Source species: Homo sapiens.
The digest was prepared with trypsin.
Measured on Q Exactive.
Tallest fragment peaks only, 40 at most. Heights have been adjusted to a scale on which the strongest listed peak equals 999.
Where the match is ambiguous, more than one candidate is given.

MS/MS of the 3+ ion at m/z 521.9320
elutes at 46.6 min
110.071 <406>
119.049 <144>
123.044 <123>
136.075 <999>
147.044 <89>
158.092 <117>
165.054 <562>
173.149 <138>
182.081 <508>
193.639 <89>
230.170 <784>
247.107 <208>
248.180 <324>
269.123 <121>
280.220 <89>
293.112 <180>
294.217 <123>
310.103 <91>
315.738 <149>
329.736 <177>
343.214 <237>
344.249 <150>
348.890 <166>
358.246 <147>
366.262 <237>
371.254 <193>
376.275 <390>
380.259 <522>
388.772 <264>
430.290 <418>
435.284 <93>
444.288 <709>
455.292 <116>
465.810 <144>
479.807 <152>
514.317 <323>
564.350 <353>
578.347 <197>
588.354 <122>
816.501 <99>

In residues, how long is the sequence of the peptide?
9 residues in total.

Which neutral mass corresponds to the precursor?
From (m/z − 1.00728) × 3 we get 1562.774 Da.

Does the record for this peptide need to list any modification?
Yes, it bears a TMT 6/10/11-plex tag on the N-terminus, a TMT 6/10/11-plex tag on K1 and phosphorylation on S6.

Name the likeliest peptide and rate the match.
[TMT6plex]-K[TMT6plex]ATQAS[Phospho]QEY
Confidence in the match: 98%

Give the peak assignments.
136.075 -> imm. Y, 182.081 -> y1, 230.170 -> intact tag, 293.112 -> y2-H2O, 294.217 -> b1 2+, 329.736 -> b2 2+, 371.254 -> b3-H2O 2+, 380.259 -> b3 2+, 435.284 -> b4-H2O 2+, 444.288 -> b4 2+, 479.807 -> b5 2+, 514.317 -> b6-H3PO4 2+, 578.347 -> b7-H3PO4 2+